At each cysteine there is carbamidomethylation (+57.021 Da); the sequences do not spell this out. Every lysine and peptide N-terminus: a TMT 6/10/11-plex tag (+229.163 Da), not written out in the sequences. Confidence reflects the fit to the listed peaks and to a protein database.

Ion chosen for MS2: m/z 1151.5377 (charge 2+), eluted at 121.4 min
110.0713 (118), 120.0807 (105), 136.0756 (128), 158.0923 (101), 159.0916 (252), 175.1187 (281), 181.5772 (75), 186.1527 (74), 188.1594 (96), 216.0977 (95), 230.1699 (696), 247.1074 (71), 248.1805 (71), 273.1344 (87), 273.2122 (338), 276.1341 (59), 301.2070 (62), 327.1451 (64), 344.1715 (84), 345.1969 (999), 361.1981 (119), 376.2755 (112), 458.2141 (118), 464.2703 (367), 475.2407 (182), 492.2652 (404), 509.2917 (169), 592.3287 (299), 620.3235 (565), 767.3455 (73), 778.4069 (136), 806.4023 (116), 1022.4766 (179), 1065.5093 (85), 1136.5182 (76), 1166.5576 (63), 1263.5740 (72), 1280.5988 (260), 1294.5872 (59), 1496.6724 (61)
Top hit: DFQWTDNTGLQYENWR, probability 99%
Modified residues: only the fixed ones
Molecular formula: C101[13C]4H145N26[15N]O32
Theoretical neutral mass: 2301.0653 Da
Mass error: -2.0 ppm
Bond coverage: 12 of 15
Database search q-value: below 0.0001
Organism: Mus musculus
Explained peaks:
| m/z | ion |
|---|---|
| 120.0807 | immonium F |
| 136.0756 | immonium Y |
| 158.0923 | y1-NH3 |
| 159.0916 | immonium W |
| 175.1187 | y1 |
| 216.0977 | int. NT |
| 230.1699 | tag ion |
| 276.1341 | int. FQ |
| 344.1715 | y2-NH3 |
| 345.1969 | b1 |
| 361.1981 | y2 |
| 458.2141 | y3-NH3 |
| 464.2703 | a2 |
| 475.2407 | y3 |
| 492.2652 | b2 |
| 592.3287 | a3 |
| 620.3235 | b3 |
| 767.3455 | y5 |
| 778.4069 | a4 |
| 806.4023 | b4 |
| 1022.4766 | b6 |
| 1065.5093 | y8 |
| 1136.5182 | b7 |
| 1166.5576 | y9 |
| 1263.5740 | y10-NH3 |
| 1280.5988 | y10 |
| 1294.5872 | b9 |
| 1496.6724 | y12 |

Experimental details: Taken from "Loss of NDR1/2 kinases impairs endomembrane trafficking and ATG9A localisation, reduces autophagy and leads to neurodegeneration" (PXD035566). The sample derives from Mus musculus. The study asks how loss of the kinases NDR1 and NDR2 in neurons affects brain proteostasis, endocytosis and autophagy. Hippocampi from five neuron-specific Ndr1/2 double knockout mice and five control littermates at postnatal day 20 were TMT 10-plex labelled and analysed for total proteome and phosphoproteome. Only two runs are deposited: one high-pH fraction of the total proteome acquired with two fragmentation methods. Sample conditions: strain: C57BL/6J background; material: hippocampus; time: postnatal day 20; extract: total proteome (phospho-enrichment flow-through), high-pH reversed-phase fraction; tmt mix: 5 control and 5 Ndr1/2 double knockout hippocampi; fraction: high-pH fraction 4. Cleavage enzyme: trypsin. The spectra come from Orbitrap Eclipse, and fragmentation was by HCD.